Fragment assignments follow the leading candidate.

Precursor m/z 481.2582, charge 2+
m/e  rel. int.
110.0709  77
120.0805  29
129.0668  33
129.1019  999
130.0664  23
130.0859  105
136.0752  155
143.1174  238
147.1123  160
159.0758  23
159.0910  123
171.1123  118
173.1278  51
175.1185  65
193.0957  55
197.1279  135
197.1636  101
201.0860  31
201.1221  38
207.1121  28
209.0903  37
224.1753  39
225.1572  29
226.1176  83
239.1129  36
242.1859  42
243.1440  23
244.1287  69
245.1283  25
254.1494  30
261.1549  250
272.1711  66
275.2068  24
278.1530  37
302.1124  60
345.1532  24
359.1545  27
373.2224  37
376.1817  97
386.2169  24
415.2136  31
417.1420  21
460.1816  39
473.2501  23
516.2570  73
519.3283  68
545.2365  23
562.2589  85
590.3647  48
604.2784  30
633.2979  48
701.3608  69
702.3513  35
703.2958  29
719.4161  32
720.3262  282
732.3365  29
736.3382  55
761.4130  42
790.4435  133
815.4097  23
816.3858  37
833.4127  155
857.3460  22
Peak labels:
y1	147.11
y2	261.15
y3	376.18
y4	562.26
y5	633.30
y6	720.33
y7	833.41
b2	242.19
b6	701.36
b7	815.41
y1-H2O	129.10
y1-NH3	130.09
y2-H2O	243.14
y2-NH3	244.13
y3-NH3	359.15
y4-NH3	545.24
y6-NH3	703.30
y7-NH3	816.39
b2-H2O	224.18
b2-NH3	225.16
internal-SAW	345.15
internal-SAWD	460.18
imm. W	159.09
Plausible peptides: {"KLSAWDNK": "99%"}
Mods: none
Formula: C43H68N12O13
Error: -1.1 ppm
Cleavages seen: 7 of 7
Neutral mass: 960.502 Da

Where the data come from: Digestion of the proteins employed trypsin. The fragmentation method was HCD, and the measurements were made on Orbitrap Exploris 480.